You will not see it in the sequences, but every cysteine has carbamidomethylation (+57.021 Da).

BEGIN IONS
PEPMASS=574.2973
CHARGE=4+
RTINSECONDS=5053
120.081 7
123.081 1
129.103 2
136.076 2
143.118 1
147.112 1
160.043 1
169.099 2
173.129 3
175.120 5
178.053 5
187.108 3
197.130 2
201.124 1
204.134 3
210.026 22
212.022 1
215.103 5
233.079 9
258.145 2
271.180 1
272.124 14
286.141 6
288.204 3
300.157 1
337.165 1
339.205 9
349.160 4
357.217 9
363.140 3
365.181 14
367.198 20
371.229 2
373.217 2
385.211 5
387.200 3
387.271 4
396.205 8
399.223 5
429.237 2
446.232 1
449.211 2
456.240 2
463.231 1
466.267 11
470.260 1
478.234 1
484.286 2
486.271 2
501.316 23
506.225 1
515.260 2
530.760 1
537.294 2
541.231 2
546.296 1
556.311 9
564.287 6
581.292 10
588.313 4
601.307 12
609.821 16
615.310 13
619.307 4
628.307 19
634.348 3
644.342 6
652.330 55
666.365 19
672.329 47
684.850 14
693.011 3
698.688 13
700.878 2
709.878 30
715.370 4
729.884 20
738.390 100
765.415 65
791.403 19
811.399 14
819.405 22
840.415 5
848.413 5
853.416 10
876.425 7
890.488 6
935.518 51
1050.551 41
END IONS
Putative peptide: TVREEGFGSLW(diox)RGNTANVIR (highly likely)
Modifications: dioxidation on W11 | Molecular formula: C98H156N32O32 | Calculated mass: 2293.1563 Da | Error: +1.6 ppm | Bond coverage: 13 of 19 | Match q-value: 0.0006 | Protein match: ADP,ATP carrier protein (ABT, P27080) | Protein positions: 62-81 | Organism: Chlamydomonas reinhardtii
Interpreted peaks:
ion	m/z
y1 +R	175.120
y2 +I	288.204
y3 +V	387.271
y4 +N	501.316
y10(2+)	609.821
y11(2+) +L	666.365
y12(2+) +S	709.878
y13(2+) +G	738.390
y18(3+)	698.688
b2 +TV	201.124
b4 +RE	486.271
b5 +E	615.310
b6 +G	672.329
b7 +F	819.405
b8 +G	876.425
b14(2+)	811.399
y2-17	271.180
y4-17	484.286
y10-17(2+)	601.307
y12-18(2+)	700.878
y13-17(2+)	729.884
a2	173.129
a6	644.342
a7	791.403
internal-GSL	258.145
F immonium	120.081

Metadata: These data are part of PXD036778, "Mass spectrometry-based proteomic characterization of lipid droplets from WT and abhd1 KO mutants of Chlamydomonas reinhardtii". Organism(s): Chlamydomonas reinhardtii. The sample: material: isolated lipid droplets; treatment: nitrogen starvation; genotype: wild type. The protease used was trypsin. The mass spectrometer was Q Exactive HF.